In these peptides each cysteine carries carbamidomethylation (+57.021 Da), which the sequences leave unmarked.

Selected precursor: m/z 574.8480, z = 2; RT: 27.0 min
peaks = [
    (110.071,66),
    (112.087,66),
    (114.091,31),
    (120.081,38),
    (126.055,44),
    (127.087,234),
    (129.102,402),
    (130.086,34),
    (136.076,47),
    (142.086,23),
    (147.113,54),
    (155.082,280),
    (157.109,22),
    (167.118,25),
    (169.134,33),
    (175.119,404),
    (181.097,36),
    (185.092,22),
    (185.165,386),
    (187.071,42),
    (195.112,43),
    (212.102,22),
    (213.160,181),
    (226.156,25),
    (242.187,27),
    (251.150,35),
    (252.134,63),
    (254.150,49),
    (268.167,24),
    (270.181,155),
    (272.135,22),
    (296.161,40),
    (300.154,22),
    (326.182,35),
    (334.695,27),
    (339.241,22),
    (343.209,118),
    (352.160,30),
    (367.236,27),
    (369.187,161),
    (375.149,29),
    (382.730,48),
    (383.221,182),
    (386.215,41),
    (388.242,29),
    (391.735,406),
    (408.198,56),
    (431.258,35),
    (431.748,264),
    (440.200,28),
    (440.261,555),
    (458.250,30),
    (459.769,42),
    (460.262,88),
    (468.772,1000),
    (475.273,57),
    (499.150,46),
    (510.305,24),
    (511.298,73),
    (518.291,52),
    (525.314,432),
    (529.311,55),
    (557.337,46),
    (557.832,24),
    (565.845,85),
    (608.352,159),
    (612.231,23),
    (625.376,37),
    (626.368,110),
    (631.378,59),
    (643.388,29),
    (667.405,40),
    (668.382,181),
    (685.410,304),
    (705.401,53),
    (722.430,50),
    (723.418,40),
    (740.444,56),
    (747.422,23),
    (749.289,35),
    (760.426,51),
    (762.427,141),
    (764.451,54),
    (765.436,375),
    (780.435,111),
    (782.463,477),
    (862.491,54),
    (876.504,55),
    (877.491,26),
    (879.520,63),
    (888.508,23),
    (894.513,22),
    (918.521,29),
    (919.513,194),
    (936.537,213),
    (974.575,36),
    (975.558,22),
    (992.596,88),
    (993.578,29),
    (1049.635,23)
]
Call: VLGPPPLSGRR - very high
Modified residues: none; Chemical formula: C51H89N17O13; Monoisotopic mass: 1147.6826 Da; Share of listed intensity explained: 73%; Bond coverage: 8 of 10; Neutral mass: 1147.681 Da; Residues the ladder does not order: P6-L7, G9-R10
Fragment ions:
468.77 y9²⁺
440.26 y8²⁺
782.46 y7
525.31 y10²⁺
391.74 y7²⁺
175.12 y1
185.17 a2
765.44 y7-NH3
685.41 y6
155.08 int GP
431.75 y8-NH3²⁺
127.09 int GP-CO
936.54 y9
919.51 y9-NH3
383.22 y7-NH3²⁺
668.38 y6-NH3
213.16 b2
608.35 int PPLSGR
270.18 b3
343.21 y6²⁺
460.26 y9-NH3²⁺
565.85 precursor-H2O²⁺
511.30 int PLSGR
112.09 imm(R-NH3)
252.13 int GPP
879.52 y8
475.27 y4
764.45 y7-H2O
862.49 y8-NH3
382.73 y7-H2O²⁺
195.11 int PP
459.77 y9-H2O²⁺
667.41 y6-H2O
974.58 b10
431.26 y8-H2O²⁺
458.25 y4-NH3
918.52 y9-H2O
388.24 y3
367.24 b4
242.19 a3
334.70 y6-NH3²⁺
167.12 int PP-CO
268.17 int LGP
339.24 a4
157.11 y1-H2O

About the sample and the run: These are HCD spectra. Origin: chemical peptide synthesis.